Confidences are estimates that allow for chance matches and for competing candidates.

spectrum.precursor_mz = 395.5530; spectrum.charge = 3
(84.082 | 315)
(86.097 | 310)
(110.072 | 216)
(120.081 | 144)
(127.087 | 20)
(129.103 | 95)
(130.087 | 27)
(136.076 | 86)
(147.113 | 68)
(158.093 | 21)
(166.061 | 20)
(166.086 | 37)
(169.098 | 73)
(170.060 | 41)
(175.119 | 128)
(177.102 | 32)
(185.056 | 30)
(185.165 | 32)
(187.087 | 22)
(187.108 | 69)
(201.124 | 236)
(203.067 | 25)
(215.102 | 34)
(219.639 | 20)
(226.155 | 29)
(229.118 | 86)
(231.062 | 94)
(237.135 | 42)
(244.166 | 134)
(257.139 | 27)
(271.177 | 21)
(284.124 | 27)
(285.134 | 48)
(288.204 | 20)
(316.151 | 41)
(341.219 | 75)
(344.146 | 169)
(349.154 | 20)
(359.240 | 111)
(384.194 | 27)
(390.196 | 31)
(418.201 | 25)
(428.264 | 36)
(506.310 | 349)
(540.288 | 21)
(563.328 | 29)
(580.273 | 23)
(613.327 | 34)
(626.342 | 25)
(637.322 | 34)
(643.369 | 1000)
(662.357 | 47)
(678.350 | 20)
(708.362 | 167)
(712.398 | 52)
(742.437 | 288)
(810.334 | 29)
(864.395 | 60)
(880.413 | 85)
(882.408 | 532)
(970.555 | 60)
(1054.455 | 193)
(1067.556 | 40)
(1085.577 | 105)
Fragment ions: 175.119 = y1 +R, 288.204 = y2 +L, 359.240 = y3 +A, 506.310 = y4 +F, 643.369 = y5 +H, 742.437 = y6 +V, 428.264 = y7^2+ +L, 970.555 = y8 +D, 1085.577 = y9 +D, 215.102 = b2 +VD, 158.093 = y1-17, 271.177 = y2-17, 626.342 = y5-17, 1067.556 = y9-18, 187.108 = a2, 201.124 = internal-DL-28, 203.067 = internal-DD-28, 229.118 = internal-DL, 231.062 = internal-DD, 237.135 = internal-VH, 257.139 = internal-HF-28, 285.134 = internal-HF, 344.146 = internal-DDL, 86.097 = L/I immonium, 110.072 = H immonium, 120.081 = F immonium
Putative IDs:
1) VDDLVHFALR	99%
Modifications: none | Chemical formula: C54H85N15O15 | Calculated mass: 1183.6350 Da | Error: +1.9 ppm | Intensity explained: 58% | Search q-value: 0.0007 | Source protein: mitochondrial processing peptidase (SMACR_05811, A0A8S8ZMY7) | Observed mass: 1183.637 Da | Residues whose order the peaks leave open: none

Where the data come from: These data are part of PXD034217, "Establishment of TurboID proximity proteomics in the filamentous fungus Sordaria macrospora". Sample: Sordaria macrospora. Recorded for this sample: material: mycelium; medium: Sordaria Westergaard's medium with 50 nM biotin and 40 mg/L arginine; time: 4 days growth; treatment: biotin boost 10 µM, 30 min; extract: biotin affinity purification (Strep-Tactin). Proteolysis: trypsin. The measurements were made on Q Exactive HF. The peak lists were processed by MaxQuant, which moves fragments of known charge to their 1+ m/z.